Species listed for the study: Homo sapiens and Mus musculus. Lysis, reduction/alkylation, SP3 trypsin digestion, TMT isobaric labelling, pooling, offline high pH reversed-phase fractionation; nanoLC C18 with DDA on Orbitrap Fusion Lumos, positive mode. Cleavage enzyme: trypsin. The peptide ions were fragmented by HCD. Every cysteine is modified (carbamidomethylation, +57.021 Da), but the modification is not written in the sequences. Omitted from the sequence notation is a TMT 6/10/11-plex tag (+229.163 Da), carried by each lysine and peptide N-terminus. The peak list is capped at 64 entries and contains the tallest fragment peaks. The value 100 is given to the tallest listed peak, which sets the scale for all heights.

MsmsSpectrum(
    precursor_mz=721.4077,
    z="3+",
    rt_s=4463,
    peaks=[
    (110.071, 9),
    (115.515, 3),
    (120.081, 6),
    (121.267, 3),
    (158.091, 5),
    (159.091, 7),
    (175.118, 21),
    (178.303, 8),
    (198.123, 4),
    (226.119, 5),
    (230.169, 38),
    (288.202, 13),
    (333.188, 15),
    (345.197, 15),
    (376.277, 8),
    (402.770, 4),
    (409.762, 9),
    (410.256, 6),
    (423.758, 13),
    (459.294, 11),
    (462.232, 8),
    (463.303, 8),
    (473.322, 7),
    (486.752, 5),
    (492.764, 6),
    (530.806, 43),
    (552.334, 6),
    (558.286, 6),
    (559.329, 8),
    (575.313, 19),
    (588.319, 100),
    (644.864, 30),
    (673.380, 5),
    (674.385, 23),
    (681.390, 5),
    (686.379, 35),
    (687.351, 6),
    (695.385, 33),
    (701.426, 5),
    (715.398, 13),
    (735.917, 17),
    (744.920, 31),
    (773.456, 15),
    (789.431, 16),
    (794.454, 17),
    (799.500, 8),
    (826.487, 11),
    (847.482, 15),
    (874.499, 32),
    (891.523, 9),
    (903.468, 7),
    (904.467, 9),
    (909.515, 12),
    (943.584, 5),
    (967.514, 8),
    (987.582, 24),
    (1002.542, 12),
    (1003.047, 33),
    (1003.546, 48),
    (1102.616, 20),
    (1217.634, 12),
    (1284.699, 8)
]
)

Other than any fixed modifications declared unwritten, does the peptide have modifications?
The answer is no.

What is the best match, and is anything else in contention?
{"DKGSVDDLTVVLESAR": "99%"}

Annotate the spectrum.
m/z 588.319: b7 2+
m/z 530.806: b6 2+
m/z 230.169: whole tag
m/z 686.379: b9-H2O 2+
m/z 695.385: b9 2+
m/z 874.499: y8
m/z 744.920: b10 2+
m/z 644.864: b8 2+
m/z 987.582: y9
m/z 674.385: y6
m/z 175.118: y1
m/z 1102.616: y10
m/z 575.313: y5
m/z 794.454: b11 2+
m/z 735.917: b10-H2O 2+
m/z 333.188: y3
m/z 773.456: y7
m/z 345.197: b1
m/z 715.398: parent-H2O 3+
m/z 423.758: b4 2+
m/z 909.515: y15 2+
m/z 1217.634: y11
m/z 462.232: y4
m/z 558.286: y5-NH3
m/z 158.091: y1-NH3

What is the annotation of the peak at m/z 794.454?
mz=794.454; ion=b11 2+; description=the first 11 residues (DKGSVDDLTVV), charge 2+